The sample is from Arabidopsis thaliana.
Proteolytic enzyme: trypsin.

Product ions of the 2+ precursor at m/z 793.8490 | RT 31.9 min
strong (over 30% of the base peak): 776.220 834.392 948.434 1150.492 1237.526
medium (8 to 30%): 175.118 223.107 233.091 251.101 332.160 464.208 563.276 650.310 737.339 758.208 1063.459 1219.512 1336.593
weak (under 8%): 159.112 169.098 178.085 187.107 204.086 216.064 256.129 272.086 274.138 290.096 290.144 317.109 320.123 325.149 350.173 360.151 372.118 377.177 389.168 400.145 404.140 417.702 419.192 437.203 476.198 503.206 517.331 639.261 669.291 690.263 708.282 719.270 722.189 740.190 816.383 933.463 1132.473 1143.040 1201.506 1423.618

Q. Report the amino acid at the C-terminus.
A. Arginine (R)

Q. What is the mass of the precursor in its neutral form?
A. 1585.683 Da, where the mass equals 2 times (m/z − 1.00728).

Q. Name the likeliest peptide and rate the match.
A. YSVSSDNPSSVSSDR
Reliability: confident

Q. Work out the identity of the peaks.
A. [(175.118, "y1 +R"), (290.144, "y2 +D"), (377.177, "y3 +S"), (464.208, "y4 +S"), (563.276, "y5 +V"), (650.310, "y6 +S"), (737.339, "y7 +S"), (834.392, "y8 +P"), (417.702, "y8 2+"), (948.434, "y9 +N"), (1063.459, "y10 +D"), (1150.492, "y11 +S"), (1237.526, "y12 +S"), (1336.593, "y13 +V"), (1423.618, "y14 +S"), (251.101, "b2 +YS"), (350.173, "b3 +V"), (437.203, "b4 +S"), (639.261, "b6 +SD"), (360.151, "y3-NH3"), (816.383, "y8-H2O"), (1132.473, "y11-H2O"), (1219.512, "y12-H2O"), (233.091, "b2-H2O"), (332.160, "b3-H2O"), (419.192, "b4-H2O"), (223.107, "a2"), (159.112, "int(SV-CO)"), (169.098, "int(SV-H2O)"), (187.107, "int(SV)"), (256.129, "int(SVS-H2O)"), (272.086, "int(SSD-H2O)"), (274.138, "int(SVS)"), (290.096, "int(SSD)"), (317.109, "int(SDN)"), (389.168, "int(VSSD)"), (404.140, "int(SSDN)")]

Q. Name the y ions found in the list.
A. y1, y2, y3, y4, y5, y6, y7, y8, y9, y10, y11, y12, y13 and y14.

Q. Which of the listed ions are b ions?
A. b2, b3, b4 and b6.